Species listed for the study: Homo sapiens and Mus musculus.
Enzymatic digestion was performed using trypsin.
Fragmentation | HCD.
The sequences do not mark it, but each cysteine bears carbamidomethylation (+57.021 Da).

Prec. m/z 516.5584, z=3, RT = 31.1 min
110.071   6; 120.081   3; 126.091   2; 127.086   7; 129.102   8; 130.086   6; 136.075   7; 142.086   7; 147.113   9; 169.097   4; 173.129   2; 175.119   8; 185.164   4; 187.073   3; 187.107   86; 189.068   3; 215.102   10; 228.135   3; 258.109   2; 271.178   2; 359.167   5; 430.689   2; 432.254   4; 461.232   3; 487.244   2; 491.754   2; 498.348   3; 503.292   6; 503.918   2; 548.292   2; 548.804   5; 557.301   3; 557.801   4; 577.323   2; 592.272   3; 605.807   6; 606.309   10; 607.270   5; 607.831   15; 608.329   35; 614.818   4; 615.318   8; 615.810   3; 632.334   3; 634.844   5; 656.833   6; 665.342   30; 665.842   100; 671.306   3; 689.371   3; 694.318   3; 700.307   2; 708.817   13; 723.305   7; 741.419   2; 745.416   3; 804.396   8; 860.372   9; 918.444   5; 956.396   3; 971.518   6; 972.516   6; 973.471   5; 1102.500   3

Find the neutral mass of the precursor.
Mass (neutral) 1546.653 Da, computed as (m/z − 1.00728) × 3.

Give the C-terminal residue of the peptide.
K, that is, lysine.

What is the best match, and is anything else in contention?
{"MGEQELHMMGQEK": "confident, 99%"}

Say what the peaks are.
110.07	imm. H
129.10	y1-H2O+
130.09	y1-NH3+
147.11	y1+
189.07	b2+
430.69	y7++
461.23	y4+
592.27	y5+
607.27	y10-NH3++
671.31	y11-H2O++
700.31	y12-NH3++
708.82	y12++
723.31	y6+
860.37	y7+
956.40	b8+
973.47	y8+
1102.50	y9+